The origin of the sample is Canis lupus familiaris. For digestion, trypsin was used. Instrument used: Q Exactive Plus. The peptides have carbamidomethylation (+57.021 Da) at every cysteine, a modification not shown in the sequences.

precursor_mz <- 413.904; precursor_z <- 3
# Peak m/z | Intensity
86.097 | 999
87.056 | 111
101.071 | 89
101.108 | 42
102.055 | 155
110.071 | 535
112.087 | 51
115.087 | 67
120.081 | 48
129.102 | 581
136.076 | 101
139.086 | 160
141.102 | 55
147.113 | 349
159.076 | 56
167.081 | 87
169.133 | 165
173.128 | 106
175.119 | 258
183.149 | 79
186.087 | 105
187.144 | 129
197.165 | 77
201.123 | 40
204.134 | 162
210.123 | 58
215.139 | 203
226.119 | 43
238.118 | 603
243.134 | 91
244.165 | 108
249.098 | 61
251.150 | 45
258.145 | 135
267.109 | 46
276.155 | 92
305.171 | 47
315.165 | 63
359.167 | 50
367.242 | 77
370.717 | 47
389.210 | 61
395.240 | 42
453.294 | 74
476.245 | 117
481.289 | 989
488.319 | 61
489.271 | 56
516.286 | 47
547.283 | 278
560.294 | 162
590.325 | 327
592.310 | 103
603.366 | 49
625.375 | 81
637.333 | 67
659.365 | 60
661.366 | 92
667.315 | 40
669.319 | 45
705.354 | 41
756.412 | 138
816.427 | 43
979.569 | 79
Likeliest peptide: KIEEHLTLEK
Est. probability: 90%
Molecular formula: C55H94N14O18 | Backbone bonds with an ion: 4 of 9 | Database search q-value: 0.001
Ions assigned:
86.097 immonium L/I
101.108 a1
102.055 immonium E
110.071 immonium H
129.102 y1-18
147.113 y1
258.145 y2-18
276.155 y2
370.717 y6^2
603.366 y5
637.333 b5